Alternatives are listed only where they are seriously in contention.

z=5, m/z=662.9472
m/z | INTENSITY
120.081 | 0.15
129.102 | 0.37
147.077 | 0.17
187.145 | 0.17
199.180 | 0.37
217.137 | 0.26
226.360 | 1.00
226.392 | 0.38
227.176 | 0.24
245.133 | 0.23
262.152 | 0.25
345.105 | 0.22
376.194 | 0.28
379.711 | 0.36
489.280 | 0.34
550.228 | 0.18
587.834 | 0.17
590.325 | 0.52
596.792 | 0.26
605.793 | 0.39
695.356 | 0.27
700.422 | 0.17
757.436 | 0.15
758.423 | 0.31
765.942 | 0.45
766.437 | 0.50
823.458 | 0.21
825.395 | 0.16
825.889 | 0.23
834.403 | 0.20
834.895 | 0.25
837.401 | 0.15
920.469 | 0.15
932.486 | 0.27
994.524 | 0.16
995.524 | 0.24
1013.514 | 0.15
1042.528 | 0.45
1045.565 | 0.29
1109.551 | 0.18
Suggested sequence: IITHPNFN(deam)GNTLDNDIMLIKLSSPATLNSR
How sure: 80%
Next best: IITHPNFNGN(deam)TLDNDIMLIKLSSPATLNSR (confidence 15%)
Observed mass: 3309.700 Da
Peak identities, taking the likeliest candidate:
m/z 262.152: y(2)
m/z 376.194: y(3)
m/z 489.280: y(4)
m/z 590.325: y(5)
m/z 758.423: y(7)
m/z 379.711: y(7)(2+)
m/z 932.486: y(9)
m/z 1045.565: y(10)
m/z 700.422: y(13)(2+)
m/z 765.942: y(14)(2+)
m/z 994.524: y(18)(2+)
m/z 227.176: b(2)
m/z 823.458: b(7)
m/z 1109.551: b(10)
m/z 605.793: b(11)(2+)
m/z 834.403: b(15)(2+)
m/z 757.436: y(14)-NH3(2+)
m/z 920.469: b(8)-H2O
m/z 596.792: b(11)-H2O(2+)
m/z 825.395: b(15)-H2O(2+)
m/z 825.889: b(15)-NH3(2+)
m/z 199.180: a(2)
m/z 217.137: int(IM-CO)
m/z 245.133: int(IM)
m/z 345.105: int(DND)
m/z 120.081: Imm-F
m/z 766.437: y(14)(2+) isotope

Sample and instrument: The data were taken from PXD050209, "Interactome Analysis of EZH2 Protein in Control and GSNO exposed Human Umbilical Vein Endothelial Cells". The origin of the sample is Homo sapiens. Experimental condition: strain: HUVEC; material: endothelial cell lysate; extract: EZH2 immunoprecipitate. The peptides come from proteins digested with trypsin. The fragmentation method was HCD, and the measurements were made on Orbitrap Exploris 240.